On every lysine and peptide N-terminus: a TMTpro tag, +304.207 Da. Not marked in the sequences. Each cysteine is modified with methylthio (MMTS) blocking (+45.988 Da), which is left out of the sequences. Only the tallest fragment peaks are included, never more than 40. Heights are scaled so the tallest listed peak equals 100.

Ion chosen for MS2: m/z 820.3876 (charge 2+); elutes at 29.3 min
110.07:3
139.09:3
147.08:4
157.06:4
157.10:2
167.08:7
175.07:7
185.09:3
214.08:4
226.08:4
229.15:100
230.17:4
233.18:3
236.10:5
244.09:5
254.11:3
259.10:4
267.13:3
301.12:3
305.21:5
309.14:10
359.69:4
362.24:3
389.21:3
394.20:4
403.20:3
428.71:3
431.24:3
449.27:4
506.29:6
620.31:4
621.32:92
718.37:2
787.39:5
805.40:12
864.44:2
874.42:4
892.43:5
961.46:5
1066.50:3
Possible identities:
1) GSGDPSSSSSSGNPL, probability 99%
Mods: only the fixed ones
Chemical formula: C59[13C]7H107N17[15N]2O29
Monoisotopic mass: 1638.7658 Da
Intensity explained: 79%
Cleavages seen: 9 of 14
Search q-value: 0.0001
Source protein: Peptidyl-prolyl cis-trans isomerase F, mitochondrial (PPIF, P30405)
Residues: 33-47
Organism: Homo sapiens
Observed mass: 1638.761 Da
Residues whose order the peaks leave open: S10-N13, P14-L15
Matched peaks: 147.08: int(SS-CO); 157.06: int(SS-H2O); 157.10: int(PS-CO); 167.08: int(PS-H2O); 175.07: int(SS); 185.09: int(PS); 229.15: y2; 259.10: int(SGN); 305.21: intact tag; 362.24: b1; 449.27: b2; 506.29: b3; 621.32: b4; 718.37: b5; 787.39: b6-H2O; 805.40: b6; 864.44: a7; 874.42: b7-H2O; 892.43: b7; 961.46: b8-H2O; 1066.50: b9

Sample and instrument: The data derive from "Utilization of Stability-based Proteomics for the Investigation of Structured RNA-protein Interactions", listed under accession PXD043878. Organism: Homo sapiens. Recorded for this sample: strain: LNCaP; material: nuclear lysate. The peptides come from proteins digested with trypsin. Fragmentation by HCD; spectra measured on Orbitrap Exploris 480.